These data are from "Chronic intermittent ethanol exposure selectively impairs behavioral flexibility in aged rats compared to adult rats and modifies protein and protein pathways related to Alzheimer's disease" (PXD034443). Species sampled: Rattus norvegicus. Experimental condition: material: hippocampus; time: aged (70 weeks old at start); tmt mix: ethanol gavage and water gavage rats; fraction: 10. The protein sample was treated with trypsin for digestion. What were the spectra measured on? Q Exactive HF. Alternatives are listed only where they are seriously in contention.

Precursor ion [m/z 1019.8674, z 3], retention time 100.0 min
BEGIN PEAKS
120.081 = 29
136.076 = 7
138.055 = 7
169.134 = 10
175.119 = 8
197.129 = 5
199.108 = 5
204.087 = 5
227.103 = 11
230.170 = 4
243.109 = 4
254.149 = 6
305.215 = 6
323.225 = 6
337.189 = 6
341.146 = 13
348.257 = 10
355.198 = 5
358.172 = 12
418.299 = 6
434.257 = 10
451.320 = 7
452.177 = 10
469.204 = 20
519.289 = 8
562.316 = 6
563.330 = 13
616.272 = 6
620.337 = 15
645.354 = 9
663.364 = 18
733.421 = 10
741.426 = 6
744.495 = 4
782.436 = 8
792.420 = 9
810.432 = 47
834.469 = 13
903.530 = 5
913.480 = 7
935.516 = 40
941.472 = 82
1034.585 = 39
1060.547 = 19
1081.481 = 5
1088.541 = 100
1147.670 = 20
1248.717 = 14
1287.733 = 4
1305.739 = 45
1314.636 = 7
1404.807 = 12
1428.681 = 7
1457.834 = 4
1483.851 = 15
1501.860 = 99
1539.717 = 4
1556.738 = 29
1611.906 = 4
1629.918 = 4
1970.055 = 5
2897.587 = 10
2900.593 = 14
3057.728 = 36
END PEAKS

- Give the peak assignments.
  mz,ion
175.119,y1+ +R
519.289,y5+
620.337,y6+ +T
733.421,y7+ +I
834.469,y8+ +T
935.516,y9+ +T
1034.585,y10+ +V
1147.670,y11+ +L
1248.717,y12+ +T
1305.739,y13+ +G
1404.807,y14+ +V
1501.860,y15+ +P
1629.918,y16+ +Q
1970.055,y19+ +PEN
434.257,b1+ +[TMTpro]-E
562.316,b2+ +Q
663.364,b3+ +T
810.432,b4+ +F
941.472,b5+ +M
1088.541,b6+ +F
1314.636,b8+ +PE
1428.681,b9+ +N
1556.738,b10+ +Q
1287.733,y13-H2O+
1483.851,y15-H2O+
1611.906,y16-H2O+
645.354,b3-H2O+
792.420,b4-H2O+
1539.717,b10-NH3+
782.436,a4+
913.480,a5+
1060.547,a6+
169.134,internal PV-CO
197.129,internal PV
199.108,internal PE-CO
227.103,internal PE
243.109,internal NQ
254.149,internal PVG
341.146,internal PEN
355.198,internal PVGT
469.204,internal PENQ
120.081,Imm-F
305.215,intact tag

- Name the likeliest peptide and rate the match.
  [TMTpro]-EQTFMFPENQPVGTLVTTITGSSLR
Estimated probability: 99%

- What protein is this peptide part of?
  FAT atypical cadherin 4 (Fat4, D3ZEH1), residues 2574 to 2598.

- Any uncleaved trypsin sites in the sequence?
  There are none.